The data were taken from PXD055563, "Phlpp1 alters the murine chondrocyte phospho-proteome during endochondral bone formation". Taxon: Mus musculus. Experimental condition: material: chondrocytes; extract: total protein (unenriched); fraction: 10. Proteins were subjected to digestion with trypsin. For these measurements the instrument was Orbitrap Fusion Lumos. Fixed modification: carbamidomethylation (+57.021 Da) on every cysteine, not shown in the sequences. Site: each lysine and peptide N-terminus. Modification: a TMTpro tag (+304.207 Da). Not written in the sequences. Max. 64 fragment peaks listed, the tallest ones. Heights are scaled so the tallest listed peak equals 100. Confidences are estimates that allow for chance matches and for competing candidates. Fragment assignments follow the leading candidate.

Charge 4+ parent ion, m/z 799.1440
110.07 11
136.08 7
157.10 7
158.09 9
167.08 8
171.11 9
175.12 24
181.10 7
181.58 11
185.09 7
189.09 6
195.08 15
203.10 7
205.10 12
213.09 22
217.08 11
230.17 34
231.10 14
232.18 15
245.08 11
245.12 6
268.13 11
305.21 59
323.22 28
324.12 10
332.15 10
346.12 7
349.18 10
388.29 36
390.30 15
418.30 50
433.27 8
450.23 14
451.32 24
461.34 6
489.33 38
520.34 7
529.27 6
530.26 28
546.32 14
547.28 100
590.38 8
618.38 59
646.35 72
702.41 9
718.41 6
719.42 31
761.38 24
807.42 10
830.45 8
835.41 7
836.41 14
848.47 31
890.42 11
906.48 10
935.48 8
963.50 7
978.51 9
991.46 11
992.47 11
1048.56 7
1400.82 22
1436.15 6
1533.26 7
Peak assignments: 175.12 y1 +R, 349.18 y3 +SS, 450.23 y4 +T, 547.28 y5 +P, 646.35 y6 +V, 761.38 y7 +D, 890.42 y8 +E, 991.46 y9 +T, 418.30 b1 +L, 489.33 b2 +A, 618.38 b3 +E, 719.42 b4 +T, 848.47 b5 +E, 158.09 y1-NH3, 245.12 y2-NH3, 332.15 y3-NH3, 529.27 y5-H2O, 530.26 y5-NH3, 992.47 y15-NH3^2, 830.45 b5-H2O, 963.50 b12-NH3^2, 390.30 a1, 461.34 a2, 590.38 a3, 189.09 int(TS), 203.10 int(ET-CO), 213.09 int(ET-H2O), 217.08 int(TD), 231.10 int(ET), 245.08 int(ED), 346.12 int(ETD), 520.34 int(KS), 305.21 intact tag
Candidate: LAETEETDKSETMETEDVPTSSR
Confidence: 0.99
Modified residues: only the fixed ones
Mass error: -0.3 ppm
Explained intensity: 65%
Organism: Mus musculus